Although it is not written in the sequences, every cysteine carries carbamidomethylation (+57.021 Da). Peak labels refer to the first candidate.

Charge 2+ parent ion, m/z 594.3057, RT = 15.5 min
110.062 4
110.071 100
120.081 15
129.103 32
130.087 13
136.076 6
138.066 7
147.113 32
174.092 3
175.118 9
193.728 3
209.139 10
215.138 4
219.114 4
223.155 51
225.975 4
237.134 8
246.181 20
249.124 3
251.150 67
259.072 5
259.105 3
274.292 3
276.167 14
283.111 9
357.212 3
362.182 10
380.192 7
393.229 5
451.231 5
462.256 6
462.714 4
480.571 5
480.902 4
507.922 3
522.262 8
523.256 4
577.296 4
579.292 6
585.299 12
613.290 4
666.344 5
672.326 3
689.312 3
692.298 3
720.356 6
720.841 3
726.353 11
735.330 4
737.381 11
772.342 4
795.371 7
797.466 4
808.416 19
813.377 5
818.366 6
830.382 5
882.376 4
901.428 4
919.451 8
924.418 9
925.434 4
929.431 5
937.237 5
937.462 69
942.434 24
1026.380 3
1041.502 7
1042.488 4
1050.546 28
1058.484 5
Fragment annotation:
* 147.113 = y1 +K
* 246.181 = y2 +V
* 462.256 = y4 +SE
* 666.344 = y6 +GF
* 737.381 = y7 +A
* 808.416 = y8 +A
* 937.462 = y9 +E
* 1050.546 = y10 +L
* 251.150 = b2 +HL
* 380.192 = b3 +E
* 451.231 = b4 +A
* 522.262 = b5 +A
* 579.292 = b6 +G
* 726.353 = b7 +F
* 813.377 = b8 +S
* 942.434 = b9 +E
* 1041.502 = b10 +V
* 129.103 = y1-H2O
* 130.087 = y1-NH3
* 357.212 = y3-H2O
* 720.356 = y7-NH3
* 919.451 = y9-H2O
* 362.182 = b3-H2O
* 795.371 = b8-H2O
* 924.418 = b9-H2O
* 462.714 = b9-H2O++
* 223.155 = a2
* 585.299 = precursor-H2O++
* 110.071 = imm(H)
* 120.081 = imm(F)
Best match: HLEAAGFSEVK (confidence 0.99)
PTMs: none
Formula: C53H82N14O17
Monoisotopic mass: 1186.5982 Da
Error: -1.2 ppm
Matched intensity: 75%
Backbone bonds with an ion: 10 of 10
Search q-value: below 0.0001
Neutral mass: 1186.597 Da

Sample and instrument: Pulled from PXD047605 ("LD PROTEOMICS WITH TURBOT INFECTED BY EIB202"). The origin of the sample is Scophthalmus maximus. Recorded for this sample: material: liver lipid droplets; time: 48 hours post-injection; treatment: PBS injection (control). Digestion of the proteins employed trypsin. Measured on Q Exactive HF (HCD).